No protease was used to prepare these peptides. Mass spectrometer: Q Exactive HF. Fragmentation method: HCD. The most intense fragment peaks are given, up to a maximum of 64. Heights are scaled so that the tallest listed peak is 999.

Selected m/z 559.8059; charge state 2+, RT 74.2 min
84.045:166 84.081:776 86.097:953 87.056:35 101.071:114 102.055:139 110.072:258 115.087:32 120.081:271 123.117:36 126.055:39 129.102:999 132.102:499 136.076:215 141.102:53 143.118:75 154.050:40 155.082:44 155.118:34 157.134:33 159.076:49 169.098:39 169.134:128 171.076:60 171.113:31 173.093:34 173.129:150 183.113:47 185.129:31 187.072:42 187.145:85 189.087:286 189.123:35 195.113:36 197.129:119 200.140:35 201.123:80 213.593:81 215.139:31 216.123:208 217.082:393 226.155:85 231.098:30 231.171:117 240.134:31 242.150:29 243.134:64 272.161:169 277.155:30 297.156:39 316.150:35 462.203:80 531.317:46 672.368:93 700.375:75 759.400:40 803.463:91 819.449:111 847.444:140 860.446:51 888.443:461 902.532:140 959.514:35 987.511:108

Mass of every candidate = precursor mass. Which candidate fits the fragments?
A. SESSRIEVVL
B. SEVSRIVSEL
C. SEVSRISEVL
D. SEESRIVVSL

Candidate C. Ion types: b and y; matched: 6 for A, 7 for B, 10 for C and 4 for D.

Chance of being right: 0.99
What each peak is:
132.10	y(1) +L
231.17	y(2) +V
803.46	y(7)
902.53	y(8) +V
217.08	b(2) +SE
316.15	b(3) +V
672.37	b(6) +SRI
759.40	b(7) +S
888.44	b(8) +E
987.51	b(9) +V
189.09	a(2)
860.45	a(8)
959.51	a(9)
84.05	immonium E-H2O
86.10	immonium L/I
102.06	immonium E